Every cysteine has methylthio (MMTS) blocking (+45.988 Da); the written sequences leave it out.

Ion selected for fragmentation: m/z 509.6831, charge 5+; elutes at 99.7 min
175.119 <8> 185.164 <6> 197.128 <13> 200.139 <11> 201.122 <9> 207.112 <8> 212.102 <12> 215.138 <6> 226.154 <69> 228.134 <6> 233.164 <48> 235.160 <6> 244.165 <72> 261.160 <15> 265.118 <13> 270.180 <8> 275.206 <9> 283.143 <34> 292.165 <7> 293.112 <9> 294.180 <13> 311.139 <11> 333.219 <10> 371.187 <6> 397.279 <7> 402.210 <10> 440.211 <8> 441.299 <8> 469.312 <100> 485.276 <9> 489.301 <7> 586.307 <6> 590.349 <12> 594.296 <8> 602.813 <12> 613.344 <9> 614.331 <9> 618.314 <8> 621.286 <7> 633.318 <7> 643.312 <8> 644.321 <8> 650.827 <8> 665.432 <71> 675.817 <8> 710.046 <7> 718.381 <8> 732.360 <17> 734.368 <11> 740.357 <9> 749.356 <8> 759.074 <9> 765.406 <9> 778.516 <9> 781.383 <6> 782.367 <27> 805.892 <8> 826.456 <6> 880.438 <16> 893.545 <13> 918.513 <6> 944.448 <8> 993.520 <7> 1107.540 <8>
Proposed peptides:
  GVIFYESHGKLEYKDIPVPKPK, probability 90%
Mods: none; Chemical formula: C121H186N28O32; Theoretical neutral mass: 2543.3788 Da; Error: +0.1 ppm; Share of listed intensity explained: 42%; Protein match: Alcohol dehydrogenase 1 (ADH1, P00330); Protein's organism: Saccharomyces cerevisiae; Measured neutral mass: 2543.379 Da; Residues whose order the peaks leave open: G1-I3, Y5-E6, S7-K14, P17-V18, P19-K20, P21-K22
Peak assignments: 469.31 [y4], 244.17 [y2], 665.43 [y6], 226.15 [y2-H2O], 893.55 [y8], 294.18 [internal-PVP], 333.22 [y6^2], 778.52 [y7], 759.07 [y19^3], 270.18 [b3], 710.05 [y18^3], 235.16 [y4^2], 918.51 [y16^2]

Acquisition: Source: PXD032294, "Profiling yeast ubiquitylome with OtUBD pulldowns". Sample organism: Saccharomyces cerevisiae. For digestion, trypsin was used. The mass spectrometer used for acquisition was Q Exactive.